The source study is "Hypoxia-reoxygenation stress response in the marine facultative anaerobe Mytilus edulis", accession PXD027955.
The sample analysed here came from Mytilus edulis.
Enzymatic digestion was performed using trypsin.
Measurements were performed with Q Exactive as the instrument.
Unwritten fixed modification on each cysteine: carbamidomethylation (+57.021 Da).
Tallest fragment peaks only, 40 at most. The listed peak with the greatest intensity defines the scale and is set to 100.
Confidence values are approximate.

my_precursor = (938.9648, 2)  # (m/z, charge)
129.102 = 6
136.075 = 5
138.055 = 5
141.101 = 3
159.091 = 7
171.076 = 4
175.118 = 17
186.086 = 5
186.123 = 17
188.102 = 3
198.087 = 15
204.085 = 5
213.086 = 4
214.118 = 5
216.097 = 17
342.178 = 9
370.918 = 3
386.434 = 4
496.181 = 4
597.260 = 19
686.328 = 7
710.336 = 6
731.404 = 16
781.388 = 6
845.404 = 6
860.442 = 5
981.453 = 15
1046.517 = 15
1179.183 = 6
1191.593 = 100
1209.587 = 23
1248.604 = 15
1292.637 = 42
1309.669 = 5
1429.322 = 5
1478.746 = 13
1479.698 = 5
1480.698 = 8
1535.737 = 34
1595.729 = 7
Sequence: NVQGWTPLAEAISYGDR (confidence 0.99)
Modifications: none
Monoisotopic mass: 1875.9115 Da
Bonds covered: 10 of 16
Protein match: ANKRD13 (MEDL_61735, A0A8S3V596)
Position in protein: 69-85
Measured neutral mass: 1875.915 Da
Stretches of unproven order: N1-V2, P7-L8, A9-E10, S13-D16
Assigned peaks:
129.102 = 6 unknown
136.075 = 5 imm. Y
138.055 = 5 unknown
141.101 = 3 unknown
159.091 = 7 imm. W
171.076 = 4 unknown
175.118 = 17 y1
186.086 = 5 int QG
186.123 = 17 a2
188.102 = 3 unknown
198.087 = 15 unknown
204.085 = 5 unknown
213.086 = 4 unknown
214.118 = 5 b2
216.097 = 17 unknown
342.178 = 9 b3
370.918 = 3 unknown
386.434 = 4 unknown
496.181 = 4 unknown
597.260 = 19 y5
686.328 = 7 b6
710.336 = 6 y6
731.404 = 16 unknown
781.388 = 6 y7
845.404 = 6 unknown
860.442 = 5 unknown
981.453 = 15 y9
1046.517 = 15 unknown
1179.183 = 6 unknown
1191.593 = 100 y11
1209.587 = 23 unknown
1248.604 = 15 unknown
1292.637 = 42 y12
1309.669 = 5 unknown
1429.322 = 5 unknown
1478.746 = 13 y13
1479.698 = 5 unknown
1480.698 = 8 unknown
1535.737 = 34 y14
1595.729 = 7 unknown